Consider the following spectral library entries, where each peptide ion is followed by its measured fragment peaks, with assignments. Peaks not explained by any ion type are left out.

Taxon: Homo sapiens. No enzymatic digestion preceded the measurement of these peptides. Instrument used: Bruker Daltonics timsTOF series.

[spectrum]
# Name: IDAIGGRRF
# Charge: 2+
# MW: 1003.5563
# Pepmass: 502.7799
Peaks
229.115  2 b2
300.149  2 b3
518.278  2 y4-NH3
575.299  18 y5-NH3
592.325  5 y5
688.383  8 y6-NH3
705.407  4 y6
759.420  11 y7-NH3
776.446  30 y7
839.475  2 b8
874.445  17 y8-NH3
891.476  10 y8
1004.556  100 prec
Conf.: 99%

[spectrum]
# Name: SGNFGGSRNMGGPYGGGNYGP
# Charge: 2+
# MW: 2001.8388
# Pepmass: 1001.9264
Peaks
336.154  1 y3
507.216  1 y5
564.237  2 y6
621.259  6 y7
763.343  3 b8
877.382  2 b9
881.371  5 y9
938.391  3 y10
944.394  2 b20(2+)
995.417  4 y11
1008.426  6 b10
1065.444  3 b11
1122.470  5 b12
1126.466  1 y12
1382.589  3 b14
1439.594  3 b15
1496.637  1 b16
1597.681  2 y17
1667.715  4 b18
1744.748  1 y18
1802.748  4 a19
1813.745  5 b19-NH3
1830.751  20 b19
1870.756  4 b20-NH3
1887.780  13 b20
2002.839  100 prec
Conf.: 99%

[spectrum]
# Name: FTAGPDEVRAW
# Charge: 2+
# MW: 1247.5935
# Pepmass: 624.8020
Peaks
221.123  2 a2
302.144  2 b3-H2O
377.177  2 b4
432.230  6 y3
531.295  10 y4
542.254  2 y10-H2O(2+)
642.322  2 y5-H2O
660.341  20 y5
757.355  3 y6-H2O
775.368  19 y6
872.419  78 y7
911.436  2 y8-H2O
929.440  90 y8
973.479  4 b9
1000.481  100 y9
1083.520  2 y10-H2O
1101.524  22 y10
Conf.: 99%